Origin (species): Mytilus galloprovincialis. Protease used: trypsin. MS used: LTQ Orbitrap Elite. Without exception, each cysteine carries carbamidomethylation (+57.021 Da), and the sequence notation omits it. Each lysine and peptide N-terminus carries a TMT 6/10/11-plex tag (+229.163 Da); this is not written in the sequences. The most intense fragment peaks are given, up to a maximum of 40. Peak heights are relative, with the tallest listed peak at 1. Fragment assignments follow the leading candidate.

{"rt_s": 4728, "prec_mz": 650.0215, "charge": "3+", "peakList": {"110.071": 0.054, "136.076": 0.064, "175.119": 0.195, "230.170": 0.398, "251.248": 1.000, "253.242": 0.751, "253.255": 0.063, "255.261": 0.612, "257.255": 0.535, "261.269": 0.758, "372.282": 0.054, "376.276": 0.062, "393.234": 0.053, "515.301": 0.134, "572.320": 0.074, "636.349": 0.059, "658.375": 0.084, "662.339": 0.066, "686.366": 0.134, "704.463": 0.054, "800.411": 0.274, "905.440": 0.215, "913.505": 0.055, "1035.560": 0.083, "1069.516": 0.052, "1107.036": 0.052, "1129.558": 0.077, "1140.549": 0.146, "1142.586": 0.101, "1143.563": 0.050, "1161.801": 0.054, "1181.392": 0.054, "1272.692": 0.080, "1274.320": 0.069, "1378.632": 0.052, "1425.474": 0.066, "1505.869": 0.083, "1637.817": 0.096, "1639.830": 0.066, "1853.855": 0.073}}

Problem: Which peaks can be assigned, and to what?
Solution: 230.170 tag ion | 800.411 b6 | 175.119 y1 | 686.366 b5 | 515.301 b3 | 658.375 a5 | 1035.560 y7 | 1129.558 b9 | 572.320 b4 | 913.505 b7 | 372.282 a2 | 704.463 y4

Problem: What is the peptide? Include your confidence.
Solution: GLDGNNITDDTAKR (0.99)

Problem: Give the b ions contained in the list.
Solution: b3, b4, b5, b6, b7 and b9.